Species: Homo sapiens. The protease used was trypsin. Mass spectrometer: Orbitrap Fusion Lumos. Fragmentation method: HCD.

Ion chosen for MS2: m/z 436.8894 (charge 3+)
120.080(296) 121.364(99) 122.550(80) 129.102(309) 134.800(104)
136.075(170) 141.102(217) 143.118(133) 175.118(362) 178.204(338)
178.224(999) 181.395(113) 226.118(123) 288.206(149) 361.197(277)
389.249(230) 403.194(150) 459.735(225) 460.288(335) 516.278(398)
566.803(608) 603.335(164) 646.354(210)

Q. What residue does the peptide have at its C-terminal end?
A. Arginine, i.e. R.

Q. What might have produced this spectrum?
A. GK[+114.0429]FSEGEATLR [very high, 99%]

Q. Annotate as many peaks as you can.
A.
- y1, 175.118
- y4, 460.288
- imm. F, 120.080
- y3, 389.249
- y6, 646.354
- y2, 288.206

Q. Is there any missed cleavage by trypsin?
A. It has none.

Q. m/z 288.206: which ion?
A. At m/z 288.206: y2, corresponding to the last 2 residues (LR), charge 1+.

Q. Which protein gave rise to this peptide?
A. Glutamine--tRNA ligase (QARS1, P47897), residues 393 to 403.

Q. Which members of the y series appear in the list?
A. y1, y2, y3, y4 and y6.